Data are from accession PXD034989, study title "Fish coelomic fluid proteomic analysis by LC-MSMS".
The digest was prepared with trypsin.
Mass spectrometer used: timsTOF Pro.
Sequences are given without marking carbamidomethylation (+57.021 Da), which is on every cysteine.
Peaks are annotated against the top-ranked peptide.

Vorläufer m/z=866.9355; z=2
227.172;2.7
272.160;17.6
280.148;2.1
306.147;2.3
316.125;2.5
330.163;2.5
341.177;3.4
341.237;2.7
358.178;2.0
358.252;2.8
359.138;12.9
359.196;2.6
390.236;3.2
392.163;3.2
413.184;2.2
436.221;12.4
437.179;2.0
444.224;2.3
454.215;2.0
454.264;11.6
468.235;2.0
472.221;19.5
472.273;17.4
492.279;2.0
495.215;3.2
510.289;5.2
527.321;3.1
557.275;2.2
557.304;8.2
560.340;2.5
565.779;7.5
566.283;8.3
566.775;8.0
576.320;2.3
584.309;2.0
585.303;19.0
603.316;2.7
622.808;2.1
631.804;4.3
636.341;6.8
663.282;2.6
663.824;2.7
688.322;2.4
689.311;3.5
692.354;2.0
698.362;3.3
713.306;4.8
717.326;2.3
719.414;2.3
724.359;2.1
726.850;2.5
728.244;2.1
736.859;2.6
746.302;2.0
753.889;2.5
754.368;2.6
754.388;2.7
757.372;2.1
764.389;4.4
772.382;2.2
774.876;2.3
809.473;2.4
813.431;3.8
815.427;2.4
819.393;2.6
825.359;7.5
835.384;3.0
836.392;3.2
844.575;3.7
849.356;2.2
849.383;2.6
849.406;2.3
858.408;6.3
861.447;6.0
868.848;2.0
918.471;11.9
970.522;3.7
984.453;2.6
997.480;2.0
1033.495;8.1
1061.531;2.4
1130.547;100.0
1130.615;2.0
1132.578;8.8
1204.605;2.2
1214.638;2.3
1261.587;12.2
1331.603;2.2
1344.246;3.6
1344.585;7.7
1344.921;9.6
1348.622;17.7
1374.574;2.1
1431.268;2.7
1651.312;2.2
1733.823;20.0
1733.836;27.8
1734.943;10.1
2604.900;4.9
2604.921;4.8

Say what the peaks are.
y4	436.221
y6 +SL	636.341
y7 +Q	764.389
y8 +P	861.447
y9 +G	918.471
y10 +D	1033.495
y11 +P	1130.547
y11(2+)	565.779
y12 +M	1261.587
y13 +S	1348.622
b3 +SAL	272.160
b5 +LS	472.273
b6 +M	603.316
y13-NH3	1331.603
b5-H2O	454.264
b6-H2O	585.303
p-NH3(2+)	858.408
internal LL	227.172
internal PDGPQ	495.215
y11(2+)+i	566.283

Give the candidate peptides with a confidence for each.
SALLSMPDGPQSLSAMK
Chance of being right: 0.99